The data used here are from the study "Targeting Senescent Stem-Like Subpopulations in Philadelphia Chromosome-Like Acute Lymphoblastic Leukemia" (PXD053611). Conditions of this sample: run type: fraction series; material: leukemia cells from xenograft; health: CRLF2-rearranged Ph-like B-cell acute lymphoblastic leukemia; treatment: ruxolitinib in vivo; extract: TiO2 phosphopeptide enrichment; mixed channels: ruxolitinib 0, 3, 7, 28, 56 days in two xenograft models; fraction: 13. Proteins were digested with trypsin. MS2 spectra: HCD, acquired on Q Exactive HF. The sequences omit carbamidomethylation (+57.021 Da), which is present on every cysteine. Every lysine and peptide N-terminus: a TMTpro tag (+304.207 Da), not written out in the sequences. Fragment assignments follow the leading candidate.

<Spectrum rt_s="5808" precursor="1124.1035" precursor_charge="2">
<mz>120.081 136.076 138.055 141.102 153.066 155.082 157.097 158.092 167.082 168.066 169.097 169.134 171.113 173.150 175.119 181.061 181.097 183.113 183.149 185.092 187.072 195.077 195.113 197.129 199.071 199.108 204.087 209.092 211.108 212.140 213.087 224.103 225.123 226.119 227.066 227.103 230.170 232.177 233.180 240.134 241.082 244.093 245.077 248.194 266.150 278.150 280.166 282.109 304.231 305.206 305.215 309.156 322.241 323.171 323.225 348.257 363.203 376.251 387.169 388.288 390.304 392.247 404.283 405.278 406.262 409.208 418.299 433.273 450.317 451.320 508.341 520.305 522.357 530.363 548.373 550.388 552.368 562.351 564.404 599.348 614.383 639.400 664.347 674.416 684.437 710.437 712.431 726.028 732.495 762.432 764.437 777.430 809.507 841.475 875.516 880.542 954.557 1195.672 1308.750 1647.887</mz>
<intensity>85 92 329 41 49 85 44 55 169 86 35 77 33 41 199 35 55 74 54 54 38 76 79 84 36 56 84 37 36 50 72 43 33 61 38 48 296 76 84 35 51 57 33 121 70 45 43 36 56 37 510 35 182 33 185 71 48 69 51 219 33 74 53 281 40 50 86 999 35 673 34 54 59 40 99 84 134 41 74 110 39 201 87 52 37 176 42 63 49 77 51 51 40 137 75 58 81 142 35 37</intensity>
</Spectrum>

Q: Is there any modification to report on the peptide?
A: The answer is yes: phosphorylation on S3.

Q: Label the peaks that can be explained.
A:
m/z 451.320: y1+ +K
m/z 552.368: y2+ +T
m/z 639.400: y3+ +S
m/z 710.437: y4+ +A
m/z 809.507: y5+ +V
m/z 880.542: y6+ +A
m/z 1195.672: y9+ +PSM
m/z 1308.750: y10+ +L
m/z 433.273: b1+ +Q
m/z 599.348: b3-H3PO4+
m/z 712.431: b4-H3PO4+
m/z 841.475: b5-H3PO4+
m/z 954.557: b6-H3PO4+
m/z 405.278: a1+
m/z 387.169: int. PSMA
m/z 305.215: intact tag

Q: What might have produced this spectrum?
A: QPS[+79.9663]IELPSMAVASTK
Reliability: near certain
Also possible: none found

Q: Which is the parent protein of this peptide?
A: Lymphocyte-specific protein 1 (Lsp1, P19973), residues 241 to 255.

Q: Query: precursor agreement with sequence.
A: Using the theoretical m/z of 1124.1012, one obtains an error of +2.0 ppm.

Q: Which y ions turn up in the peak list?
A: y1, y2, y3, y4, y5, y6, y9 and y10.